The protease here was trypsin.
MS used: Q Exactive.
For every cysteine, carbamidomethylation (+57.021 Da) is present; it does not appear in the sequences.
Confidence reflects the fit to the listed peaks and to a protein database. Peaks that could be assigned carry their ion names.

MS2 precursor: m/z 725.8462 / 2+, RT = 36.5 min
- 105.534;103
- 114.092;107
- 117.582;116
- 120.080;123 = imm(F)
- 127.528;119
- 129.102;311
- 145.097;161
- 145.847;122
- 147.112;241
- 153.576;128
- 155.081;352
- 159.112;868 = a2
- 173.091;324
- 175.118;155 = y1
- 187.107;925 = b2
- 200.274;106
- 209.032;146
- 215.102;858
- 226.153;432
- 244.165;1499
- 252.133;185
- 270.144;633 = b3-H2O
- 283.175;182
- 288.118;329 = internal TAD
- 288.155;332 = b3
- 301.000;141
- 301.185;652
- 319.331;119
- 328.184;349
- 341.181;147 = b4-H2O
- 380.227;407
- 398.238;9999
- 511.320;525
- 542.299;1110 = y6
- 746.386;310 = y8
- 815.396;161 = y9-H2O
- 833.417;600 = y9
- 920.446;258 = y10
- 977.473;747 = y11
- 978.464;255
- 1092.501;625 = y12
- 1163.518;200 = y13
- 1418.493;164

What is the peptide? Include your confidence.
SVTADGSSGFPAAAGR
ID confidence: 99%

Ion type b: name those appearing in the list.
b2 and b3.

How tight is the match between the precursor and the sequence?
Calculation gives m/z 725.8497, hence an error of -4.8 ppm.

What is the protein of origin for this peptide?
S-transferase (yqjG, A0A0K2GH94), residues 27 to 42.